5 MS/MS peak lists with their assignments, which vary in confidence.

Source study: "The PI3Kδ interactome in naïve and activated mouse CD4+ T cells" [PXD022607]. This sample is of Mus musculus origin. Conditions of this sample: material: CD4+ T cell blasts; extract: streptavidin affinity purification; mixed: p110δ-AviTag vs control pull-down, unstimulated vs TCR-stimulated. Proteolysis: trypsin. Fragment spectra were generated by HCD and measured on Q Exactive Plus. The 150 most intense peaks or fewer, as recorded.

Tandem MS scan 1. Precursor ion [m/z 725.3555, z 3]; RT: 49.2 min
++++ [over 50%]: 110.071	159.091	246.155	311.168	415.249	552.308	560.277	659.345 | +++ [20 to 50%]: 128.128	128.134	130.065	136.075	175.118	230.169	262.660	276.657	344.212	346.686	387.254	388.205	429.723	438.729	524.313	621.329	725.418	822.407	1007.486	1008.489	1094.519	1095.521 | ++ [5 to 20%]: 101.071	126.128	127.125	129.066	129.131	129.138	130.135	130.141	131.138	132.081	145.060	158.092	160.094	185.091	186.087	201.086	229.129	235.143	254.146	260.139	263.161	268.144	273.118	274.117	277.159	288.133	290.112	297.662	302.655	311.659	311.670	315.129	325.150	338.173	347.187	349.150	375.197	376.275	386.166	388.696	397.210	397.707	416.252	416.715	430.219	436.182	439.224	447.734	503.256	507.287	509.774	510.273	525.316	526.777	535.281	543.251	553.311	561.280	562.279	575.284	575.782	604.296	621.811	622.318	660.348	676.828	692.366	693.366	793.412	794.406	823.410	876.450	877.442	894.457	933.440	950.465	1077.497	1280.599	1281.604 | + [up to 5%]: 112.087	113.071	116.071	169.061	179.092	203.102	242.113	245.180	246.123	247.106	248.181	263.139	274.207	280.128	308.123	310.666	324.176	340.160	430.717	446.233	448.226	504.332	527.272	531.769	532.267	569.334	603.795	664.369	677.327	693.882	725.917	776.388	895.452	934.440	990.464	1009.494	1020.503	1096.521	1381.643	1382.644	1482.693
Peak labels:
175.118: y1
246.155: y2
375.197: y3
446.233: y4
503.256: y5
560.277: y6
659.345: y7
822.407: y8
950.465: y9
1007.486: y10
1094.519: y11
1280.599: y12
1381.643: y13
1482.693: y14
344.212: b1
415.249: b2
552.308: b3
276.657: b3^2
621.329: b4
311.168: b4^2
692.366: b5
346.686: b5^2
793.412: b6
397.210: b6^2
894.457: b7
447.734: b7^2
676.828: b11^2
158.092: y1-NH3
229.129: y2-NH3
543.251: y6-NH3
933.440: y9-NH3
990.464: y10-NH3
1077.497: y11-NH3
535.281: b3-NH3
268.144: b3-NH3^2
604.296: b4-NH3
302.655: b4-NH3^2
338.173: b5-NH3^2
776.388: b6-NH3
388.205: b6-H2O^2
388.696: b6-NH3^2
876.450: b7-H2O
877.442: b7-NH3
438.729: b7-H2O^2
439.224: b7-NH3^2
531.769: b8-H2O^2
575.284: b9-H2O^2
603.795: b10-H2O^2
387.254: a2
524.313: a3
664.369: a5
129.066: internal GA
145.060: internal SG
185.091: internal TT-H2O
186.087: internal GQ
201.086: internal AE
203.102: internal TT
235.143: internal YV-CO
242.113: internal S(-18.01)AT
246.123: internal WS-CO
260.139: internal TW-CO
263.139: internal YV
273.118: internal SGQ
274.117: internal WS
288.133: internal TW
315.129: internal GGAE
349.150: internal GQY
436.182: internal SGQY
101.071: immonium Q
110.071: immonium H
112.087: immonium R-NH3
136.075: immonium Y
159.091: immonium W
230.169: whole tag
126.128: tag reporter
127.125: tag reporter
128.128: tag reporter
128.134: tag reporter
129.131: tag reporter
129.138: tag reporter
130.135: tag reporter
130.141: tag reporter
131.138: tag reporter
160.094: immonium W iso1
277.159: b3^2 iso1
311.670: b4^2 iso1
347.187: b5^2 iso1
416.252: b2 iso1
525.316: a3 iso1
532.267: b8-H2O^2 iso1
553.311: b3 iso1
561.280: y6 iso1
562.279: y6 iso2
575.782: b9-H2O^2 iso1
660.348: y7 iso1
677.327: b11^2 iso1
693.366: b5 iso1
823.410: y8 iso1
934.440: y9-NH3 iso1
1008.489: y10 iso1
1009.494: y10 iso2
1095.521: y11 iso1
1096.521: y11 iso2
1281.604: y12 iso1
1382.644: y13 iso1
Putative peptide: (+229.16)-NAHS(-18.01)ATTWSGQYVGGAEAR (prob. 90%)
Modified residues: a TMT 6/10/11-plex tag on the N-terminus and dehydration on S4; Elemental formula: C91[13C]4H141N28[15N]O30; Explained intensity: 82%; Organism: Streptomyces avidinii

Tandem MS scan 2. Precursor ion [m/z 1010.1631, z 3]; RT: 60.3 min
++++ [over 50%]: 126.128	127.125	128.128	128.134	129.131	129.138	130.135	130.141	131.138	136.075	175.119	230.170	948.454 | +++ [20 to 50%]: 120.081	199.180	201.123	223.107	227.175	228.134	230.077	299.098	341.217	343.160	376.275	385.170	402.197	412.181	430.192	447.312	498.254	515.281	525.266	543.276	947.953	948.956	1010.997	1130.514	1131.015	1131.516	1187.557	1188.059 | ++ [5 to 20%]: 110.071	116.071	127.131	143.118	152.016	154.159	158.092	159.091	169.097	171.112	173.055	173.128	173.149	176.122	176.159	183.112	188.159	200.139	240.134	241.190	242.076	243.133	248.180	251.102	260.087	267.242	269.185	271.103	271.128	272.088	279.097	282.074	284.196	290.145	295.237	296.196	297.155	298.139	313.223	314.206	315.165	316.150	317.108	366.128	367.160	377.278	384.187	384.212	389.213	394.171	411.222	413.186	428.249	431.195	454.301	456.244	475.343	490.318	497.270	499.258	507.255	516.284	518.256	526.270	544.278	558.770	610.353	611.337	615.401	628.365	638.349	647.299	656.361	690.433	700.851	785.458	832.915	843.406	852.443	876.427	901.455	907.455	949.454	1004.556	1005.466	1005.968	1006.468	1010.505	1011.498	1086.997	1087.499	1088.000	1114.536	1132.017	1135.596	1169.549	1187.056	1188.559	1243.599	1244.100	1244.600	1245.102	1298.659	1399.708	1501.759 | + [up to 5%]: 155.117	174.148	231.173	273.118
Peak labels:
175.119: y1
290.145: y2
389.213: y3
518.256: y4
647.299: y5
1004.556: y6
1135.596: y7
1298.659: y8
1399.708: y9
947.953: y14^2
1005.466: y15^2
1086.997: y16^2
1130.514: y17^2
1187.056: y18^2
1243.599: y19^2
201.123: b2
316.150: b3
430.192: b5
543.276: b6
656.361: b7
158.092: y1-NH3
273.118: y2-NH3
183.112: b2-H2O
298.139: b3-H2O
412.181: b5-H2O
525.266: b6-H2O
638.349: b7-H2O
173.128: a2
402.197: a5
515.281: a6
628.365: a7
228.134: internal GGL
230.077: internal DGG
242.076: internal SDG-H2O
260.087: internal SDG
284.196: internal GLL
296.196: internal LLS-H2O
314.206: internal LLS
317.108: internal SDGG
341.217: internal GGLL
343.160: internal DGGL
366.128: internal SYD
136.075: immonium Y
230.170: whole tag
126.128: tag reporter
127.125: tag reporter
127.131: tag reporter
128.128: tag reporter
128.134: tag reporter
129.131: tag reporter
129.138: tag reporter
130.135: tag reporter
130.141: tag reporter
131.138: tag reporter
176.122: y1 iso1
231.173: whole tag iso1
413.186: b5-H2O iso1
431.195: b5 iso1
516.284: a6 iso1
526.270: b6-H2O iso1
544.278: b6 iso1
948.454: y14^2 iso1
948.956: y14^2 iso2
949.454: y14^2 iso3
1005.968: y15^2 iso1
1006.468: y15^2 iso2
1087.499: y16^2 iso1
1088.000: y16^2 iso2
1131.015: y17^2 iso1
1131.516: y17^2 iso2
1132.017: y17^2 iso3
1187.557: y18^2 iso1
1188.059: y18^2 iso2
1188.559: y18^2 iso3
1244.100: y19^2 iso1
1244.600: y19^2 iso2
1245.102: y19^2 iso3
Putative peptide: LSDGGLLLSYDGSSYTTYMK(+229.16)EEVDR (prob. 90%)
Modified residues: a TMT 6/10/11-plex tag on K20; Elemental formula: C129[13C]4H207N30[15N]O47S; Explained intensity: 71%; Organism: Mus musculus

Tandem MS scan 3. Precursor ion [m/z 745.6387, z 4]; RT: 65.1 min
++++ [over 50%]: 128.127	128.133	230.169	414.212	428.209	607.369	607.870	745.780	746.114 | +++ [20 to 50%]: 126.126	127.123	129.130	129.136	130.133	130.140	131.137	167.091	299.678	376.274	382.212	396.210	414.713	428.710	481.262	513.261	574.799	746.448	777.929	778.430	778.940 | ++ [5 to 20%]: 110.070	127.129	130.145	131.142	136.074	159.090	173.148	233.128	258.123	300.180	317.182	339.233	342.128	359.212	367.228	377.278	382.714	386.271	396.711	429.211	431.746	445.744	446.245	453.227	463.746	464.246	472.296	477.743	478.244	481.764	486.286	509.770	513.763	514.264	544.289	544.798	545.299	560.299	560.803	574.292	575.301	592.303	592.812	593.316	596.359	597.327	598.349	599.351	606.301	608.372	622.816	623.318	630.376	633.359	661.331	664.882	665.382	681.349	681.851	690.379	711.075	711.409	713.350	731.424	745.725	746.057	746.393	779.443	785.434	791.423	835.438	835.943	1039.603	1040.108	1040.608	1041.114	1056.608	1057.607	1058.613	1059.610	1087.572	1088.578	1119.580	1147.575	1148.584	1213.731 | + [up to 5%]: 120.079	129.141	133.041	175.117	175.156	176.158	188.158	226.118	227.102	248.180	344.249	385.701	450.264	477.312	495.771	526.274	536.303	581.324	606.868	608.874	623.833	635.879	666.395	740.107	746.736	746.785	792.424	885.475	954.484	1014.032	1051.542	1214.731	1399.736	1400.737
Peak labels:
376.274: y1
596.359: y3
477.312: y4^2
1213.731: y6
607.369: y6^2
664.882: y7^2
777.929: y9^2
835.438: y10^2
367.228: b1
661.331: b3
428.209: b4^2
954.484: b5
477.743: b5^2
513.261: b6^2
606.301: b7^2
713.350: b9^2
450.264: b2-CH4SO
339.233: a1
342.128: internal DPE
110.070: immonium H
120.079: immonium F
136.074: immonium Y
159.090: immonium W
230.169: whole tag
126.126: tag reporter
127.123: tag reporter
127.129: tag reporter
128.127: tag reporter
128.133: tag reporter
129.130: tag reporter
129.136: tag reporter
129.141: tag reporter
130.133: tag reporter
130.140: tag reporter
130.145: tag reporter
131.137: tag reporter
131.142: tag reporter
377.278: y1 iso1
428.710: b4^2 iso1
429.211: b4^2 iso2
478.244: b5^2 iso1
513.763: b6^2 iso1
514.264: b6^2 iso2
607.870: y6^2 iso1
608.372: y6^2 iso2
608.874: y6^2 iso3
665.382: y7^2 iso1
778.430: y9^2 iso1
835.943: y10^2 iso1
1214.731: y6 iso1
Putative peptide: (+229.16)-HM(+15.99)FH(+57.02)VAWVDPEDPYK(+229.16)GYK(+229.16) (prob. 75%); else something unlisted (prob. 25%)

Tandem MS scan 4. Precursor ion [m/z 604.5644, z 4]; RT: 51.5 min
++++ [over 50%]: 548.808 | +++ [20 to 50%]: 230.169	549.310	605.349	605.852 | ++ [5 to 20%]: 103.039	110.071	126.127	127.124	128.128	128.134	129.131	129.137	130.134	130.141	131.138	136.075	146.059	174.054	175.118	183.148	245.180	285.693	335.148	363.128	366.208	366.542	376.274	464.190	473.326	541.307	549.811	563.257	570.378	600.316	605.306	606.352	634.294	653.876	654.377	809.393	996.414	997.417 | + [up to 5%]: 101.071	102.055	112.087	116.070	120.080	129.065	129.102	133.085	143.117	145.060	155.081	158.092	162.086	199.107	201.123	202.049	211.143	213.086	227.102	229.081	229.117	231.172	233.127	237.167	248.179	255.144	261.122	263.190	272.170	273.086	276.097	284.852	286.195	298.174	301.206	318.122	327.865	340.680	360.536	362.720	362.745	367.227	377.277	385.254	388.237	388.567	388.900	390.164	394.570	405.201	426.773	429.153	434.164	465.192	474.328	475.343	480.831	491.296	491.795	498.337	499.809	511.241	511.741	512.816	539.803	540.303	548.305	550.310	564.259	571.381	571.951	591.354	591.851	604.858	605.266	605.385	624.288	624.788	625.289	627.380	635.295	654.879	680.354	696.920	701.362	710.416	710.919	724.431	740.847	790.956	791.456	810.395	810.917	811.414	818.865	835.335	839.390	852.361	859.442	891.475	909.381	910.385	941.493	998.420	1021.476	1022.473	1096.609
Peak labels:
175.118: y1
335.148: y2
464.190: y3
563.257: y4
634.294: y5
852.361: y6
909.381: y7
996.414: y8
367.227: b1
362.745: b2^2
426.773: b3^2
284.852: b3^3
491.296: b4^2
327.865: b4^3
1096.609: b5
548.808: b5^2
366.208: b5^3
653.876: b7^2
710.416: b8^2
891.475: b11^2
158.092: y1-NH3
318.122: y2-NH3
835.335: y6-NH3
539.803: b5-H2O^2
145.060: internal SG
183.148: internal IP-CO
201.123: internal IS
211.143: internal IP
229.117: internal DI
276.097: internal GW(+31.99)
298.174: internal PIS
363.128: internal SGW(+31.99)
434.164: internal SGW(+31.99)A
101.071: immonium Q
102.055: immonium E
110.071: immonium H
112.087: immonium R-NH3
230.169: whole tag
126.127: tag reporter
127.124: tag reporter
128.128: tag reporter
128.134: tag reporter
129.131: tag reporter
129.137: tag reporter
130.134: tag reporter
130.141: tag reporter
131.138: tag reporter
231.172: whole tag iso1
366.542: b5^3 iso1
465.192: y3 iso1
491.795: b4^2 iso1
540.303: b5-H2O^2 iso1
549.310: b5^2 iso1
549.811: b5^2 iso2
550.310: b5^2 iso3
564.259: y4 iso1
635.295: y5 iso1
654.377: b7^2 iso1
654.879: b7^2 iso2
710.919: b8^2 iso1
910.385: y7 iso1
997.417: y8 iso1
998.420: y8 iso2
Putative peptide: (+229.16)-HK(+229.16)QEDIPISGW(+31.99)AVEC(+57.02)R (prob. 90%)
Modified residues: a TMT 6/10/11-plex tag on the N-terminus, a TMT 6/10/11-plex tag on K2, dioxidation on W11 and carbamidomethylation on C15; Elemental formula: C99[13C]8H169N27[15N]2O32S; Explained intensity: 57%; Organism: Mus musculus

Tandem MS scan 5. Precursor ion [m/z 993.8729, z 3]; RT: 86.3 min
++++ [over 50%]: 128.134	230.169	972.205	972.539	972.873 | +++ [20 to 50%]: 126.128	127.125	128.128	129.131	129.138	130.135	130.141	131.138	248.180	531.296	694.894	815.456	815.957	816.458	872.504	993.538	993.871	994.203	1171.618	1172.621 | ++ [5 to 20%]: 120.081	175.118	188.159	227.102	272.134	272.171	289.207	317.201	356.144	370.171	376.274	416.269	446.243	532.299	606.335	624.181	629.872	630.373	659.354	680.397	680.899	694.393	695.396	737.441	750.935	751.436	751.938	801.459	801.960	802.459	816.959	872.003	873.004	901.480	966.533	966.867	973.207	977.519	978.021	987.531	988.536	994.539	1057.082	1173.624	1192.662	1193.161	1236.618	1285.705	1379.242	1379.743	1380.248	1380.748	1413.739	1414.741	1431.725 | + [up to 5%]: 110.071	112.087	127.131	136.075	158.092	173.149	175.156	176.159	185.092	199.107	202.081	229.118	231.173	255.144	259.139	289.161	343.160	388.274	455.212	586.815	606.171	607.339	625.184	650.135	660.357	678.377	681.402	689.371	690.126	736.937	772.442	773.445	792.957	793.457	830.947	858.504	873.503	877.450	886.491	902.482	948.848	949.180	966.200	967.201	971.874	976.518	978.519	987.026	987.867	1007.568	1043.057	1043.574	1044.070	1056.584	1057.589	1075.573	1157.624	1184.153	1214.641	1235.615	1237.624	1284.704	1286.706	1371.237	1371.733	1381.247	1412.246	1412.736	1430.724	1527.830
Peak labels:
175.118: y1
289.161: y2
606.335: y5
1235.615: y11
317.201: b1
416.269: b2
531.296: b3
659.354: b4
772.442: b5
901.480: b6
629.872: b7^2
694.393: b8^2
750.935: b9^2
815.456: b10^2
872.003: b11^2
1056.584: b15^2
158.092: y1-NH3
272.134: y2-NH3
689.371: y6-CH4SO
802.459: y7-CH4SO
1171.618: y11-CH4SO
1284.704: y12-CH4SO
1413.739: y13-CH4SO
289.207: a1
388.274: a2
971.874: precursor-CH4SO^3
987.531: precursor-NH3^3
343.160: internal VDQ
370.171: internal PSGQ
112.087: immonium R-NH3
120.081: immonium F
230.169: whole tag
126.128: tag reporter
127.125: tag reporter
127.131: tag reporter
128.128: tag reporter
128.134: tag reporter
129.131: tag reporter
129.138: tag reporter
130.135: tag reporter
130.141: tag reporter
131.138: tag reporter
231.173: whole tag iso1
532.299: b3 iso1
607.339: y5 iso1
630.373: b7^2 iso1
660.357: b4 iso1
694.894: b8^2 iso1
695.396: b8^2 iso2
751.436: b9^2 iso1
751.938: b9^2 iso2
773.445: b5 iso1
815.957: b10^2 iso1
816.458: b10^2 iso2
816.959: b10^2 iso3
872.504: b11^2 iso1
873.004: b11^2 iso2
873.503: b11^2 iso3
902.482: b6 iso1
972.205: precursor-CH4SO^3 iso1
972.539: precursor-CH4SO^3 iso2
972.873: precursor-CH4SO^3 iso3
987.867: precursor-NH3^3 iso1
1057.082: b15^2 iso1
1057.589: b15^2 iso2
1172.621: y11-CH4SO iso1
1173.624: y11-CH4SO iso2
1236.618: y11 iso1
1237.624: y11 iso2
1285.705: y12-CH4SO iso1
1286.706: y12-CH4SO iso2
1414.741: y13-CH4SO iso1
Putative peptide: (+229.16)-SVDQLEK(+229.16)EIELPSGQLM(+15.99)GLFNR via the M+2 peak (prob. 99%)
Modified residues: a TMT 6/10/11-plex tag on the N-terminus, a TMT 6/10/11-plex tag on K7 and oxidation on M17; Elemental formula: C125[13C]8H219N31[15N]2O41S; Explained intensity: 72%; Organism: Mus musculus